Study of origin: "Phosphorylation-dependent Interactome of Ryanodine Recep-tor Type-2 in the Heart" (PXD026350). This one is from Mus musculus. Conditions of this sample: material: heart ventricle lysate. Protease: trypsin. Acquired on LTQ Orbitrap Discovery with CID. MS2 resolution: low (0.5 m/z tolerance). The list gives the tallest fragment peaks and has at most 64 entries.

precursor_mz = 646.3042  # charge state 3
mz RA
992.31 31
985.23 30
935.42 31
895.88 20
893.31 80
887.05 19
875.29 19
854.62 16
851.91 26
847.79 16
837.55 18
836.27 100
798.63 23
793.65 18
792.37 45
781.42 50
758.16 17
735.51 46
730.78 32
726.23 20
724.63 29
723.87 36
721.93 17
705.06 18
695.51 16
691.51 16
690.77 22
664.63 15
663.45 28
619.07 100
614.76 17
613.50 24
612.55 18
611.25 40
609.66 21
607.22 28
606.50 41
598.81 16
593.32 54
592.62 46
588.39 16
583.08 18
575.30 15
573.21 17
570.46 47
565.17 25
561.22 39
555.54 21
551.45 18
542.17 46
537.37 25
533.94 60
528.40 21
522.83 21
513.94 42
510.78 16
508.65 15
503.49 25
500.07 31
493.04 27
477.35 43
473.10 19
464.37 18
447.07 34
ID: QNKAEGLGM(ox)VTE(cam)EGSGEK (prob. 45%) or QNKAEGLGM(ox)VTEEGSGE(cam)K (prob. 15%) or QNKAEGLGM(ox)VTEE(cam)GSGEK (prob. 10%)
The site of the modification is ambiguous.
Precursor neutral mass: 1935.891 Da
Peak labels, assuming the first: 477.35 y5; 606.50 y6; 792.37 y7; 893.31 y8; 992.31 y9; 570.46 y10^2; 598.81 y11^2; 522.83 b10^2; 573.21 b11^2; 730.78 b13^2